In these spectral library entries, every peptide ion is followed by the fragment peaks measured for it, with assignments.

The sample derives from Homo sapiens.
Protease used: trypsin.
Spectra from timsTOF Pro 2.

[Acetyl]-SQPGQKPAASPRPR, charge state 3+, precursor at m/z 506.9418
[240.1080,0.02]
[276.6720,0.02]
[283.1390,0.04] int(QPG)
[327.1720,0.02] a3
[410.2160,0.02]
[415.9010,0.05]
[421.5760,0.02]
[479.2770,0.02]
[481.2850,0.03] y9-H2O 2+
[481.5920,0.04]
[490.2880,0.10] y9 2+
[491.2830,0.04]
[525.3410,0.07]
[580.3220,0.03] int(PAASPR)
[596.3510,0.02]
[613.3600,0.03]
[622.8420,0.04] y12-NH3 2+
[631.8590,0.22]
[659.3110,0.02]
[666.3680,0.05] y6-NH3
[683.3880,0.03] y6
[690.3660,0.02]
[695.3790,0.07] y13 2+
[754.4380,0.07] y7
[809.4630,0.04]
[821.4670,0.04]
[834.4540,0.16] y8-NH3
[851.4810,0.46] y8
[962.5450,0.02] y9-NH3
[990.5480,0.02]
[1107.6490,0.07] y10
[1146.6250,0.04]
[1148.6260,0.04]
[1164.6560,0.23] y11
[1261.7070,1.00] y12
[1355.7061,0.06]
[1371.7889,0.23]
[1372.7440,0.14] y13-NH3
[1501.7700,0.04]
[1518.8101,0.03] precursor
P(correct): 99%